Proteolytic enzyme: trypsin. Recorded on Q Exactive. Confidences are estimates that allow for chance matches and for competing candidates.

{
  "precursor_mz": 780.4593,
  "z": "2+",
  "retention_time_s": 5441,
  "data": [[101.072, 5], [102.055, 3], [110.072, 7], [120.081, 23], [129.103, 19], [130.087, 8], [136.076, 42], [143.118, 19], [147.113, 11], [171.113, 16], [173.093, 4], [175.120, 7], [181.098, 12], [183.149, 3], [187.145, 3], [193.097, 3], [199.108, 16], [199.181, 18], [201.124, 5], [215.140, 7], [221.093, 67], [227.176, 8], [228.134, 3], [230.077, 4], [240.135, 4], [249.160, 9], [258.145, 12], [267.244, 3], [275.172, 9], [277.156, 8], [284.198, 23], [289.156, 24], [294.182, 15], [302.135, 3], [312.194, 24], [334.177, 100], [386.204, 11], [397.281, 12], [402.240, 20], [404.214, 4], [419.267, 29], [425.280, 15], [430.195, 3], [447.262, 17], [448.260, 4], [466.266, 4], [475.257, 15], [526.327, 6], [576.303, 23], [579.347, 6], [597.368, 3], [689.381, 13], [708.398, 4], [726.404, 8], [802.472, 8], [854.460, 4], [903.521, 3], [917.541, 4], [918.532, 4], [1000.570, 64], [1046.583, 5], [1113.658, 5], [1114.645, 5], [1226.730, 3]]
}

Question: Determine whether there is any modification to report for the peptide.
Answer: None.

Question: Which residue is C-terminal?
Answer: Lysine [K].

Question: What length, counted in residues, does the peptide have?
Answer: Residues: 14.

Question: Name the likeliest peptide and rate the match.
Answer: YGLILPTLLTAEQK
Certainty: 99%

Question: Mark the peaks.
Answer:
101.072 → imm. Q
102.055 → imm. E
129.103 → y(1)-H2O
130.087 → y(1)-NH3
136.076 → imm. Y
143.118 → int. GL-CO
147.113 → y(1)
171.113 → int. GL
173.093 → int. TA
181.098 → int. PT-H2O
187.145 → int. TL-CO
193.097 → a(2)
199.108 → int. PT
199.181 → int. LI-CO
215.140 → int. TL
221.093 → b(2)
227.176 → int. LI
258.145 → y(2)-NH3
275.172 → y(2)
284.198 → int. GLI
294.182 → int. LPT-H2O
302.135 → int. TAE
312.194 → int. LPT
334.177 → b(3)
386.204 → y(3)-H2O
397.281 → int. GLIL
404.214 → y(3)
419.267 → a(4)
425.280 → int. ILPT
430.195 → int. TAEQ
447.262 → b(4)
475.257 → y(4)
526.327 → int. PTLLT
576.303 → y(5)
689.381 → y(6)
802.472 → y(7)
903.521 → y(8)
1000.570 → y(9)
1113.658 → y(10)
1226.730 → y(11)

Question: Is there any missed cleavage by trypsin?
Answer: None were missed.

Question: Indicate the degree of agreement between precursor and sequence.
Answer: Calc. m/z 780.4558, error +4.5 ppm.

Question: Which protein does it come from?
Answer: Uncharacterized protein (HMPREF9195_01223, A0AA87NUK7, Treponema medium), residues 152 to 165.

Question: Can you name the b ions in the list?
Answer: b2, b3 and b4.